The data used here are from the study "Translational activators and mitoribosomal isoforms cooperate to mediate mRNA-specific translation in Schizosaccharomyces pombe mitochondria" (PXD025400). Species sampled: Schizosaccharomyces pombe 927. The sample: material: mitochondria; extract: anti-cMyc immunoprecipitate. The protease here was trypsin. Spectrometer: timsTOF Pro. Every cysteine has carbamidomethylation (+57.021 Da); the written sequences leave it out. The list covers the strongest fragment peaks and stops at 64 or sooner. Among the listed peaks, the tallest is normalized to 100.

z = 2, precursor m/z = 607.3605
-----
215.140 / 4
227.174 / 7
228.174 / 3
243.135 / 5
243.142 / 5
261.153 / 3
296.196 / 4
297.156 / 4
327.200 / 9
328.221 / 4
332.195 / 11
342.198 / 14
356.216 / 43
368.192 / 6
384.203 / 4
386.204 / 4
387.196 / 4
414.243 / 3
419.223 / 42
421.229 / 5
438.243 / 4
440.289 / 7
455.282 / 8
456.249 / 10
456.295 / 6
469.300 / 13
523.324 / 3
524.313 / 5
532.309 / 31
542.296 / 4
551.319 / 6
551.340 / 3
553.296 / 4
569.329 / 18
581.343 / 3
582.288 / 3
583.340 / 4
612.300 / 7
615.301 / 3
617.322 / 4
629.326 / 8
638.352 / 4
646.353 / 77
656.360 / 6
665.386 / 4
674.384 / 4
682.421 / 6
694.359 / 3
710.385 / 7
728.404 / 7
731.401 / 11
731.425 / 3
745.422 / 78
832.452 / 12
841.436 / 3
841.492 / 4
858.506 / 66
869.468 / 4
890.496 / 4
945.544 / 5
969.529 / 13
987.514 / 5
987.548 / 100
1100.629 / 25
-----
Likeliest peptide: ILELVNISANK 0.99
PTMs: none; Theoretical neutral mass: 1212.7078 Da; Source protein: Serine hydroxymethyltransferase, mitochondrial (shm2, Q10104); Position in protein: 383-393; Species: Schizosaccharomyces pombe; Precursor neutral mass: 1212.706 Da; Residues whose order the peaks leave open: N10-K11
Peak identities:
ion	m/z
int(LE-CO)	215.140
b2	227.174
int(LE)	243.135
y2	261.153
a3	328.221
y3	332.195
b3	356.216
int(NISA)	386.204
y4	419.223
int(LVNI)	440.289
b4	469.300
y5	532.309
y10-NH3 2+	542.296
y6-NH3	629.326
y6	646.353
b6-NH3	665.386
b6	682.421
y7-NH3	728.404
y7	745.422
y8-NH3	841.492
y8	858.506
y9-H2O	969.529
y9	987.548
y10	1100.629